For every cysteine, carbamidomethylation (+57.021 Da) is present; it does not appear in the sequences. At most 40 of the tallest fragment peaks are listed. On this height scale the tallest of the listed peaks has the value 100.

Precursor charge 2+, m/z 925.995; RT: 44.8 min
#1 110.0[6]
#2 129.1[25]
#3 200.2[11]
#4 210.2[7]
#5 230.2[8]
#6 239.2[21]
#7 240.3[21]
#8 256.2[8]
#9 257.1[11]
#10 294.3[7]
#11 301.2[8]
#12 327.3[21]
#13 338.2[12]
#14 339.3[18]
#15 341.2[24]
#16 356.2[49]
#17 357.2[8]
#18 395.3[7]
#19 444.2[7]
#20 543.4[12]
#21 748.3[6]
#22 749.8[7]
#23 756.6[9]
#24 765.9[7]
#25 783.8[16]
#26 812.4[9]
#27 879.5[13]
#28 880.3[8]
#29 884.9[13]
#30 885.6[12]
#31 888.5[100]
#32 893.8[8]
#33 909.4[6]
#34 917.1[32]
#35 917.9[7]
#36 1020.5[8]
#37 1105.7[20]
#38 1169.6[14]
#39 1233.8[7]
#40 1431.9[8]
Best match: QKVPTKPVTCM[+15.9949]GLTFK (prob. 0.90)
Modified residues: oxidation on M11
Elemental formula: C82H139N21O23S2
Calculated mass: 1849.9794 Da
Share of listed intensity explained: 38%
Cleavages seen: 5 of 15
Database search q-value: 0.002
Measured neutral mass: 1849.975 Da
Order not shown by the fragments: Q1-K2, P4-K6, P7-L13, F15-K16
Explained peaks: 129.1 [y1-H2O]; 239.2 [b2-H2O]; 240.3 [b2-NH3]; 257.1 [b2]; 294.3 [y2]; 338.2 [b3-H2O]; 339.3 [b3-NH3]; 356.2 [b3]; 357.2 [b3 13C]; 395.3 [y3]; 748.3 [y13 2+]; 917.1 [p-H2O 2+]; 1169.6 [y10]

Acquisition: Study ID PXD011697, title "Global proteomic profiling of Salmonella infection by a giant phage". The sample: organism: Salmonella enterica serovar Typhimurium; material: cells; medium: M9CA medium with glucose. The peptides come from proteins digested with trypsin. Data were collected on Orbitrap Fusion Lumos. Fragment tolerance: 0.5 m/z.